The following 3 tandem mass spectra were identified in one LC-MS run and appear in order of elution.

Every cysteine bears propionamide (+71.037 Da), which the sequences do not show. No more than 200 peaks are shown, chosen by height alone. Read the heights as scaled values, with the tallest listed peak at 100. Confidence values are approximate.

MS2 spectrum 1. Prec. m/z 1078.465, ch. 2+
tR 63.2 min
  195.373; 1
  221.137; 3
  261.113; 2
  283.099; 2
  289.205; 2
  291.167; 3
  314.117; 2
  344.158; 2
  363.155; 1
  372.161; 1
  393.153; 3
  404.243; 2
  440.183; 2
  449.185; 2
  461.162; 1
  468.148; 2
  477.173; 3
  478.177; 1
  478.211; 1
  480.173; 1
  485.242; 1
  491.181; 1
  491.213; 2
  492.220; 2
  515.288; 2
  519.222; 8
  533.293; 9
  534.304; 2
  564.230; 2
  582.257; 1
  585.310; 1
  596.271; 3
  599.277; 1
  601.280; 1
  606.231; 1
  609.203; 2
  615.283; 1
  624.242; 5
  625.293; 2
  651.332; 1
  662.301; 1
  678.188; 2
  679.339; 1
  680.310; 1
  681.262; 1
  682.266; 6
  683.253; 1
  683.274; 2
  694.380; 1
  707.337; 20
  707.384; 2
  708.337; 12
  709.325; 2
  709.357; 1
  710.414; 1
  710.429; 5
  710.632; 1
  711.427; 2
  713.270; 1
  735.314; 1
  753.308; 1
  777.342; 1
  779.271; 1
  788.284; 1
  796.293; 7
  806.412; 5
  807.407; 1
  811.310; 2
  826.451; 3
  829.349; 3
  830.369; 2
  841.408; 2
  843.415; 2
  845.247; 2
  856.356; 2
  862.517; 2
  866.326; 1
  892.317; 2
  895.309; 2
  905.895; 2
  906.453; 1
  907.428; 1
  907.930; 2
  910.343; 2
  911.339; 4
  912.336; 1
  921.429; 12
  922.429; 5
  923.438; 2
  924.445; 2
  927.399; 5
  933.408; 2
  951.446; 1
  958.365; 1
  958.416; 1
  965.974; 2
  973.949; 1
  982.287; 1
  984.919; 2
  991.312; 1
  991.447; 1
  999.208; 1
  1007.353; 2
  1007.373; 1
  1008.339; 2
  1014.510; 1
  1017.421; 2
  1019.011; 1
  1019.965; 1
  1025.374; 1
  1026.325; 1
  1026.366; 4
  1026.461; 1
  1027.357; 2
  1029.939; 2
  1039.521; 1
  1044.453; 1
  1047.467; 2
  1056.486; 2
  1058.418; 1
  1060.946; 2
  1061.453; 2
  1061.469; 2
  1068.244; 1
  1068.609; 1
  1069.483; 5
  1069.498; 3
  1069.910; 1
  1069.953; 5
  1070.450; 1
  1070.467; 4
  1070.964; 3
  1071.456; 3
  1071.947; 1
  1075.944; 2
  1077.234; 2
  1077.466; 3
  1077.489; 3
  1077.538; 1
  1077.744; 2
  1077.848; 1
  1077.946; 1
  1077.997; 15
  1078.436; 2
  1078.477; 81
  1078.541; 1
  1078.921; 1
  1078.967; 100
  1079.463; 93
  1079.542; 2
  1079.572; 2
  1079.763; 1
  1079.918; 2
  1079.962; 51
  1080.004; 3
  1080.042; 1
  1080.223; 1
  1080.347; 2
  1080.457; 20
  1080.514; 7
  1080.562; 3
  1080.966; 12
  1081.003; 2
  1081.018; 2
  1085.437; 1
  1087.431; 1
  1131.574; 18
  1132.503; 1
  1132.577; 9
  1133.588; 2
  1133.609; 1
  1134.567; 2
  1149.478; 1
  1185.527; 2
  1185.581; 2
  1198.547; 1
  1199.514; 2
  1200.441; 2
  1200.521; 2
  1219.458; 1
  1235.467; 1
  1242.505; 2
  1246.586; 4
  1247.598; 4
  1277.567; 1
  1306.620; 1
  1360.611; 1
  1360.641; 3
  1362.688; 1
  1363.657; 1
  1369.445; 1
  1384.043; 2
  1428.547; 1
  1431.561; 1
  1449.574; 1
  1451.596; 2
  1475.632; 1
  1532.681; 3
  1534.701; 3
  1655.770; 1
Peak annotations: 707.337 [y6] | 1131.574 [y10] | 921.429 [y8] | 708.337 [y6 M+1] | 533.293 [y5] | 1132.577 [y10 M+1] | 796.293 [b7] | 624.242 [b5] | 1069.953 [p-NH3^2] | 806.412 [y7] | 922.429 [y8 M+1] | 927.399 [y16^2] | 1247.598 [y11 M+1] | 1246.586 [y11] | 291.167 [y3] | 477.173 [b4] | 1360.641 [y12] | 1532.681 [y14] | 892.317 [b8-H2O] | 1008.339 [b9-NH3] | 1133.588 [y10 M+2] | 923.438 [y8 M+2] | 1007.353 [b9-H2O] | 910.343 [b8] | 924.445 [y8 M+3] | 515.288 [y5-H2O] | 404.243 [y4] | 779.271 [b7-NH3] | 615.283 [y11-NH3^2] | 1070.450 [p-NH3^2 M+1] | 478.177 [b4 M+1] | 681.262 [b6] | 1449.574 [b13] | 1025.374 [b9] | 606.231 [b5-H2O] | 1431.561 [b13-H2O]
Suggested sequence: STNCFGDNDPIDVCEIGSK (0.99)

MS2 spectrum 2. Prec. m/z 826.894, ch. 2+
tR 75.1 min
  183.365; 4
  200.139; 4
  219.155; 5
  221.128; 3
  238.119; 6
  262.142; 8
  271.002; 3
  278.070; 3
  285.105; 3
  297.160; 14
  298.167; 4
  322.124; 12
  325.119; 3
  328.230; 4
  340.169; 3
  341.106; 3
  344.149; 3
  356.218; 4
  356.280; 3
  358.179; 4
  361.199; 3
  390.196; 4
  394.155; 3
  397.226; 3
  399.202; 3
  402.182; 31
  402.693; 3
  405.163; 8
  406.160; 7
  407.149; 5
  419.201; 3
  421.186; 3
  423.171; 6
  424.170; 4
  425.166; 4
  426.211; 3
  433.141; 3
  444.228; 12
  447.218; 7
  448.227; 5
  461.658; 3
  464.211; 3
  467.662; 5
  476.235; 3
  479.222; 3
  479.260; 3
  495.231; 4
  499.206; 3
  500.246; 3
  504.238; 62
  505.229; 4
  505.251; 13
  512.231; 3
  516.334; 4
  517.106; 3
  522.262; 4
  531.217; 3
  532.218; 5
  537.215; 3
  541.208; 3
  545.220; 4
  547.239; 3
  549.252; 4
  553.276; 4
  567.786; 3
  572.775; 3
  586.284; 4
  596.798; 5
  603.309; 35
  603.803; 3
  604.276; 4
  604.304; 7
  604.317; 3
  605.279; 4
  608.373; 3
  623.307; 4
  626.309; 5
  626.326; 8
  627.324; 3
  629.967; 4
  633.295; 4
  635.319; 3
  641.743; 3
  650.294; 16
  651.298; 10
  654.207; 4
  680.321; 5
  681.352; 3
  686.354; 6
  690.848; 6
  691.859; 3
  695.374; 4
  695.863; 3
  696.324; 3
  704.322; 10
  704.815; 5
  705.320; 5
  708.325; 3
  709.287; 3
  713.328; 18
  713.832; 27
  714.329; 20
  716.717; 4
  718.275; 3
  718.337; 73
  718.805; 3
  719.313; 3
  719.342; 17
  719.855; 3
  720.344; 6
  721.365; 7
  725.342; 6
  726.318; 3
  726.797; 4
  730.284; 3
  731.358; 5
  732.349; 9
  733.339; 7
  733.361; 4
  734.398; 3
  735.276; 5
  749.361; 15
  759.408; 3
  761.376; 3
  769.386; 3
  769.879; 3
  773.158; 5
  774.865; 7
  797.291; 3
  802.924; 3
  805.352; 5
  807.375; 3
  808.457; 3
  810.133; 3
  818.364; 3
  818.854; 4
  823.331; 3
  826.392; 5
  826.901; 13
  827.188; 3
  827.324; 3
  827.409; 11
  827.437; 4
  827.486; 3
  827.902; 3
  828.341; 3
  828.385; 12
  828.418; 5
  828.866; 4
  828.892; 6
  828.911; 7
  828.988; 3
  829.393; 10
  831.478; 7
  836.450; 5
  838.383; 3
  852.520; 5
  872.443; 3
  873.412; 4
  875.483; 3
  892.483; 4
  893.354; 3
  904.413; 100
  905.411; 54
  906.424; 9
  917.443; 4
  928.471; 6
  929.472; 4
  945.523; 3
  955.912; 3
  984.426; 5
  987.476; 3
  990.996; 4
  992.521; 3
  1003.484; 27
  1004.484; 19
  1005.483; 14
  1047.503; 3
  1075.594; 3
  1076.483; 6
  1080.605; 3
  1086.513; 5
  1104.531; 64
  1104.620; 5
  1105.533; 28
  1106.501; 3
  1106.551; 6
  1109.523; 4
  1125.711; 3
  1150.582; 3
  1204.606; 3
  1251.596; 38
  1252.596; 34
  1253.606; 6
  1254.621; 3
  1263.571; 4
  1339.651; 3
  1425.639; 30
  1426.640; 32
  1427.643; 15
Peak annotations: 904.413 [y8] | 718.337 [y7] | 1104.531 [y10] | 504.238 [y5] | 905.411 [y8 M+1] | 1251.596 [y11] | 603.309 [y6] | 1252.596 [y11 M+1] | 1426.640 [y12 M+1] | 402.182 [b3] | 1425.639 [y12] | 1105.533 [y10 M+1] | 1003.484 [y9] | 713.832 [y12^2 M+1] | 714.329 [y12^2 M+2] | 1004.484 [y9 M+1] | 713.328 [y12^2] | 719.342 [y7 M+1] | 650.294 [b5] | 749.361 [b6] | 1427.643 [y12 M+2] | 1005.483 [y9 M+2] | 322.124 [internal-CF] | 704.322 [y12-H2O^2] | 651.298 [b5 M+1] | 732.349 [b6-NH3] | 262.142 [y2] | 447.218 [y4] | 721.365 [a6] | 720.344 [y7 M+2] | 1253.606 [y11 M+2] | 423.171 [internal-CFT] | 704.815 [y12-NH3^2] | 731.358 [b6-H2O] | 626.309 [y11^2] | 1086.513 [y10-H2O] | 705.320 [y12-NH3^2 M+1] | 532.218 [b4-NH3] | 917.443 [b7-H2O] | 549.252 [b4] | 200.139 [a2] | 586.284 [y6-NH3] | 1263.571 [b11] | 390.196 [y3] | 500.246 [internal-VWDV] | 769.879 [y13^2] | 818.364 [p-NH3^2]
Suggested sequence: NICFTVWDVGGQDK (0.99)

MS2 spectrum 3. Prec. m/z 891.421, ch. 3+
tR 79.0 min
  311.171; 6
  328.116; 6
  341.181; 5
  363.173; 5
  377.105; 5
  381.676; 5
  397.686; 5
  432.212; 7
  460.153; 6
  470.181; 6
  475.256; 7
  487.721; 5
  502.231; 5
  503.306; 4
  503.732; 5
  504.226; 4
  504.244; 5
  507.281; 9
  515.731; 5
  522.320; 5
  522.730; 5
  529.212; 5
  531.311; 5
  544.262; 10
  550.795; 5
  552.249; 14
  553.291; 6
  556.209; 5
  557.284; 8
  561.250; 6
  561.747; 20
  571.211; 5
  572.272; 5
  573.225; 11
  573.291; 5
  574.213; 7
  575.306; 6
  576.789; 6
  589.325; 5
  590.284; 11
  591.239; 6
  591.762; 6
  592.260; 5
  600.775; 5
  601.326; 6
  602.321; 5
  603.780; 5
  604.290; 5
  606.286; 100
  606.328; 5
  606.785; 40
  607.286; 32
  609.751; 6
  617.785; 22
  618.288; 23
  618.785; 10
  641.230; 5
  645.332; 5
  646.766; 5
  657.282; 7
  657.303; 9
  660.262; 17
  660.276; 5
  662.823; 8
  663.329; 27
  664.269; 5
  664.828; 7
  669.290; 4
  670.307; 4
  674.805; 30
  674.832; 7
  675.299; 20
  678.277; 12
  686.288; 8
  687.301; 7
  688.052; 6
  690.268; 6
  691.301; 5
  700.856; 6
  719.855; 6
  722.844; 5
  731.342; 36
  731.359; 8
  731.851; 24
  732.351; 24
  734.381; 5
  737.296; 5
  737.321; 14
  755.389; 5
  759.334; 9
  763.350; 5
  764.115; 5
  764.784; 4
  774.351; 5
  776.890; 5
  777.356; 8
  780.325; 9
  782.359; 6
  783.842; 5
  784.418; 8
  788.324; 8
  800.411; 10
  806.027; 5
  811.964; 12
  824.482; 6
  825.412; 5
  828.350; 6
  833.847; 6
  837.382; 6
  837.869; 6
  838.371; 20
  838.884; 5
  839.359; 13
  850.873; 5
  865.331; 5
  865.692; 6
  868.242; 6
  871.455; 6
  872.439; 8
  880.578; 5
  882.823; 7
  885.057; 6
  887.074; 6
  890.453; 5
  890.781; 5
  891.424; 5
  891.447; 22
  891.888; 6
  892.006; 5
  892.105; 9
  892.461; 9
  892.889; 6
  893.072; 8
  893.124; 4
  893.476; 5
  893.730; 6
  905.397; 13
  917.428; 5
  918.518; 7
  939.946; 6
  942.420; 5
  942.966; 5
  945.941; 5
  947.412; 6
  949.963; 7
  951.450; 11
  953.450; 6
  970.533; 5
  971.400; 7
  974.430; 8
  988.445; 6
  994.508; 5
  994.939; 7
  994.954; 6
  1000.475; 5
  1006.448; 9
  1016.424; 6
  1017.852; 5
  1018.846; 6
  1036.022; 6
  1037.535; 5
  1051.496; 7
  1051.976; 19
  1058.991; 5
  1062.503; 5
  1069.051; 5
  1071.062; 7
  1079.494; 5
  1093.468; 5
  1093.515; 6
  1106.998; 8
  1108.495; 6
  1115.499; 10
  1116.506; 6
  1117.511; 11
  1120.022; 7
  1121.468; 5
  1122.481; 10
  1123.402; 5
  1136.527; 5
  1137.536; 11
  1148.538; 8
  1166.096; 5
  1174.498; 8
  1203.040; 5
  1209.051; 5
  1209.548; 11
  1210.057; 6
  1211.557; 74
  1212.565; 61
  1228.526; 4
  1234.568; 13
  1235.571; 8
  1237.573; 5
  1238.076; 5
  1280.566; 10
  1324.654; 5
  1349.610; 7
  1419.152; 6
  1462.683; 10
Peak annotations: 606.286 [y11^2] | 1211.557 [y11] | 1212.565 [y11 M+1] | 606.785 [y11^2 M+1] | 607.286 [y11^2 M+2] | 838.371 [y8] | 660.262 [b6-H2O] | 737.321 [y7] | 1234.568 [b11] | 905.397 [b8] | 678.277 [b6] | 573.225 [b5-H2O] | 951.450 [y9] | 590.284 [y6] | 1006.448 [b9] | 759.334 [b7-H2O] | 662.823 [y12^2] | 1235.571 [b11 M+1] | 777.356 [b7] | 475.256 [y5] | 1120.022 [y21-NH3^2] | 719.855 [y13^2] | 988.445 [b9-H2O] | 939.946 [y17-NH3^2] | 591.239 [b5] | 572.272 [y6-H2O] | 891.424 [p^3] | 1324.654 [y12] | 1121.468 [b10]
Suggested sequence: CELSSSVQTDINLPYLTM(+15.99)DSSGPK (0.99)

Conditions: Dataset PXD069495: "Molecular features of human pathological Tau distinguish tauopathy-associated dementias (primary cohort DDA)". The sample was prepared from Homo sapiens. Peptides were generated by digestion with trypsin. The instrument was timsTOF Pro.